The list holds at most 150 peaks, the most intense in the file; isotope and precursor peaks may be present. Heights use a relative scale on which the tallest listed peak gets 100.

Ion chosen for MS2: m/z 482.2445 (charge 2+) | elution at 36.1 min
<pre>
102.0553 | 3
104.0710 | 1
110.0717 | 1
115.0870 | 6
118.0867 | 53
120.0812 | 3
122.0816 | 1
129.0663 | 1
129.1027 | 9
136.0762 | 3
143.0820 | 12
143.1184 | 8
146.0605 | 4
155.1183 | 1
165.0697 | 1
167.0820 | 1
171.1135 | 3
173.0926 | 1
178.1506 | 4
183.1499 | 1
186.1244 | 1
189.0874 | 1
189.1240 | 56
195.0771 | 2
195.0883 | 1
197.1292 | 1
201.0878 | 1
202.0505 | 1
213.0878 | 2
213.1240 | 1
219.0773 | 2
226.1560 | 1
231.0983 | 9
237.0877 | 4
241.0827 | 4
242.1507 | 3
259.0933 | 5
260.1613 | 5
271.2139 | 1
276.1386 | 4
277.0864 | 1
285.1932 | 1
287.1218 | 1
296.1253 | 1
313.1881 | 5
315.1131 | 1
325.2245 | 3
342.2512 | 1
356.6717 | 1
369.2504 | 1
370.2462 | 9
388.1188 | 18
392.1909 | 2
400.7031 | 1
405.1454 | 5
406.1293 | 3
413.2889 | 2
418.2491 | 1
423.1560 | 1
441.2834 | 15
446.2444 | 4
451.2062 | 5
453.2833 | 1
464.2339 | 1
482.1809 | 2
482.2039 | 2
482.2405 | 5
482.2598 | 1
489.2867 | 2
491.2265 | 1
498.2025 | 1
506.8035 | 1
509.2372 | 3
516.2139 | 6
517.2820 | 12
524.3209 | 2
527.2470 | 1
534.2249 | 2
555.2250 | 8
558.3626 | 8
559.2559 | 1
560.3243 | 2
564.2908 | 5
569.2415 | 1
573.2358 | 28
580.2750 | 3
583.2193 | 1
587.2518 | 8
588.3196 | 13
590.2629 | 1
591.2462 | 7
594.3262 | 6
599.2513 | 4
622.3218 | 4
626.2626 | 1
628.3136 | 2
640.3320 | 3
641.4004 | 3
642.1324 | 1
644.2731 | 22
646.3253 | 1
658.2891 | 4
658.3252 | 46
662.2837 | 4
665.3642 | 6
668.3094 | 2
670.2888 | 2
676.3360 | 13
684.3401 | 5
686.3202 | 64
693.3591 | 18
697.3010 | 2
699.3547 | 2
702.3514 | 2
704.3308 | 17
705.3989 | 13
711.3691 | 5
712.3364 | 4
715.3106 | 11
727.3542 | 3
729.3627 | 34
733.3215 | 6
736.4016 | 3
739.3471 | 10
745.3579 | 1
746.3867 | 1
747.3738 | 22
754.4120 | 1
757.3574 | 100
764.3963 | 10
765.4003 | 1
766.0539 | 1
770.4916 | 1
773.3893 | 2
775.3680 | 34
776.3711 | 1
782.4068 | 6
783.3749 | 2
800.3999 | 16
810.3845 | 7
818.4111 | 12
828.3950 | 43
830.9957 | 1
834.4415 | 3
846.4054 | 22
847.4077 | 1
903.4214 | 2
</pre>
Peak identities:
102.06  a1
115.09  internal-AA-CO
118.09  y1
143.08  internal-AA
171.11  y2-H2O
186.12  internal-KG
189.12  y2
231.10  a2
241.08  b2-H2O
242.15  y3-H2O
259.09  b2
260.16  y3
276.14  internal-M[Oxidation]K
277.09  internal-EM[Oxidation]
287.12  b5-H2O^2
296.13  b5^2
313.19  internal-GIAA
370.25  internal-KGIA
388.12  b3-H2O
406.13  b3
446.24  internal-M[Oxidation]KGI
516.21  b4-H2O
527.25  b5-CH4SO
534.22  b4
558.36  y6
573.24  b5-H2O
591.25  b5
640.33  b6-CH4SO
641.40  y7-CH4SO
676.34  a6
686.32  b6-H2O
704.33  b6
705.40  y7
711.37  b7-CH4SO
747.37  a7
757.36  b7-H2O
775.37  b7
776.37  b7 isotope
782.41  b8-CH4SO
818.41  a8
828.40  b8-H2O
834.44  y8
846.41  b8
847.41  b8 isotope
Shortlist:
1) EEM[Oxidation]KGIAAV - confident
Modified residues: oxidation on M3
Calculated monoisotopic mass: 962.4743 Da
Source protein: Acid ceramidase (ASAH1, Q13510)
Position in protein: 114-122
Measured neutral mass: 962.474 Da
Residues the ladder does not order: none

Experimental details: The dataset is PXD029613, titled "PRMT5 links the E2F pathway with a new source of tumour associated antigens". Species sampled: Homo sapiens. Experimental condition: strain: HCT116; material: colon cancer cells. Protease digestion: not performed. Tandem mass spectra were obtained on Orbitrap Fusion Lumos.